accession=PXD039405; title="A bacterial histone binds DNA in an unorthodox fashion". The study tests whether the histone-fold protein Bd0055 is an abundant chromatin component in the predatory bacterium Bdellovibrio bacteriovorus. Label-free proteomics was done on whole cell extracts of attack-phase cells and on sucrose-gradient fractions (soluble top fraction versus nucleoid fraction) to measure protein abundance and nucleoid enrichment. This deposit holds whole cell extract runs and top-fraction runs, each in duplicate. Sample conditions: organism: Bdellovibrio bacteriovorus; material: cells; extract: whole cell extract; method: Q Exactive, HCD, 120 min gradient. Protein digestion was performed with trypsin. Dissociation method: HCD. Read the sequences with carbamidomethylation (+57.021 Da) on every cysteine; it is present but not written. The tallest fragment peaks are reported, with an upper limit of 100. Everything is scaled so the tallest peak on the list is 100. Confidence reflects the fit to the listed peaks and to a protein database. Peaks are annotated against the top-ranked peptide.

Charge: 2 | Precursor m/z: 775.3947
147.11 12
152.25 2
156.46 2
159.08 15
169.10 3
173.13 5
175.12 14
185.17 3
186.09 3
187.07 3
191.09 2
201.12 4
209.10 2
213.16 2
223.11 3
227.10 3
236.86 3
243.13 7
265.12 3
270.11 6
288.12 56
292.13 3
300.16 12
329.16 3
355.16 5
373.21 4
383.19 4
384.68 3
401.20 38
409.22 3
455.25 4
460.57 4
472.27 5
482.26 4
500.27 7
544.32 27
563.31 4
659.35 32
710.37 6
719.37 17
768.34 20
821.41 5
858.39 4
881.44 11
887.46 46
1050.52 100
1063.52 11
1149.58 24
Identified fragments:
m/z 159.08: b2
m/z 175.12: y1
m/z 185.17: LV-CO internal
m/z 187.07: GE internal
m/z 213.16: LV internal
m/z 243.13: EL internal
m/z 270.11: b3-H2O
m/z 288.12: b3
m/z 300.16: GEL internal
m/z 373.21: a4
m/z 383.19: b4-H2O
m/z 401.20: b4
m/z 472.27: a5
m/z 482.26: b5-H2O
m/z 500.27: b5
m/z 544.32: y5
m/z 659.35: y6
m/z 887.46: y8
m/z 1050.52: y9
m/z 1149.58: y10
Peptide candidates:
* TGELVYLN(deam)DAAVQR | secure, 98%
Modified residues: deamidation on N8
Chemical formula: C67H108N18O24
Error: -2.3 ppm
Protein: Pseudouridylate synthase (B9G79_03090, A0A1Z3N574)
Protein positions: 233-246
Species: Bdellovibrio bacteriovorus
Measured neutral mass: 1548.775 Da